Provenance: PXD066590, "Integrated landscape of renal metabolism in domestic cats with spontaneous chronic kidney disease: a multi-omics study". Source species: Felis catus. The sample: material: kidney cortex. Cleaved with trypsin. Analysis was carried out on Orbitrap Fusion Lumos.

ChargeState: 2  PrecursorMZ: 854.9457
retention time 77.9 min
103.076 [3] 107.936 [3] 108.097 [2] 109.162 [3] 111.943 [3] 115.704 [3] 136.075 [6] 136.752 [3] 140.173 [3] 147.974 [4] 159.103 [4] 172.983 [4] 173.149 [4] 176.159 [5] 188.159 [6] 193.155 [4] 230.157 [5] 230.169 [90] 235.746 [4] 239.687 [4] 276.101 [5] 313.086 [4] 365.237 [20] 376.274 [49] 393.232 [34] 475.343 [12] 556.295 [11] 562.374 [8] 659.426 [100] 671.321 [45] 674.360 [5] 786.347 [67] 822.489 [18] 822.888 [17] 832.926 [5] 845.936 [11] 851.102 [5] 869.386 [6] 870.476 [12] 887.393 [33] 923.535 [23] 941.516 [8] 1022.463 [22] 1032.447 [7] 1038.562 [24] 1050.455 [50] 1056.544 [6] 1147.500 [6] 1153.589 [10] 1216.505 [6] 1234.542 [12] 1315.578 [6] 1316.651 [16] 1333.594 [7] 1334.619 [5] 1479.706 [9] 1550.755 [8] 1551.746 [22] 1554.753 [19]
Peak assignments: 376.274 y1; 475.343 y2; 562.374 y3; 659.426 y4; 822.489 y5; 923.535 y6; 1038.562 y7; 1153.589 y8; 1316.651 y9; 393.232 b1; 556.295 b2; 671.321 b3; 786.347 b4; 887.393 b5; 1050.455 b6; 1147.500 b7; 1234.542 b8; 869.386 b5-H2O; 1032.447 b6-H2O; 365.237 a1; 1022.463 a6; 845.936 parent-H2O 2+; 136.075 imm(Y); 230.169 tag ion
Putative IDs:
1) (tmt)-YYDDTYPSVK(tmt) (prob. 0.99)
PTMs: a TMT 6/10/11-plex tag on the N-terminus and a TMT 6/10/11-plex tag on K10; Molecular formula: C74[13C]8H119N13[15N]2O24; Mass error: +0.4 ppm; Bond coverage: 9 of 9; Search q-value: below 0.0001; Species: Felis catus; Residues whose order the peaks leave open: none